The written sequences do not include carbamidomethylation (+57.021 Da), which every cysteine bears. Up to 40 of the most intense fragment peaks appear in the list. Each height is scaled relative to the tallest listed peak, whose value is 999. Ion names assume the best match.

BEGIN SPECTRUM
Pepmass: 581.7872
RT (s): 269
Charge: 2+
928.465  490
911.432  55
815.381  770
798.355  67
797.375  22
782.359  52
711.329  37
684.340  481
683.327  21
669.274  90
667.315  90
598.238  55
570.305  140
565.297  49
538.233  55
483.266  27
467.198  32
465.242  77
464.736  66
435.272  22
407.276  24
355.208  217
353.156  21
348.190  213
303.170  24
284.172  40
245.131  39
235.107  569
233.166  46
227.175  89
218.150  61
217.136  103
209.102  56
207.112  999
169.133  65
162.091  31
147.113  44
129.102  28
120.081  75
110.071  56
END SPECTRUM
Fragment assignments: 147.113 y1+ +K; 218.150 y2+ +A; 355.208 y3+ +H; 483.266 y4+ +Q; 684.340 y6+ +NS; 815.381 y7+ +M; 928.465 y8+ +L; 464.736 y8++; 235.107 b2+ +SF; 348.190 b3+ +L; 129.102 y1-H2O+; 667.315 y6-NH3+; 797.375 y7-H2O+; 798.355 y7-NH3+; 911.432 y8-NH3+; 207.112 a2+; 209.102 int(HA); 217.136 int(LM-CO); 245.131 int(LM); 353.156 int(SQH); 467.198 int(NSQH); 110.071 H immonium; 120.081 F immonium; 465.242 y8++ 13C
Proposed peptide: SFLMNSQHAK
Est. probability: 0.99
Monoisotopic mass: 1161.5601 Da
Error: -0.2 ppm
Bond coverage: 7 of 9
Observed mass: 1161.560 Da
Order taken from the database: S1-F2, N5-S6

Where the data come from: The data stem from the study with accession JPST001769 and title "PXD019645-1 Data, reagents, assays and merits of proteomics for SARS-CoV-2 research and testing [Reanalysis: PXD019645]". Cleavage enzyme: trypsin. The mass spectrometer used for acquisition was Orbitrap Fusion Lumos.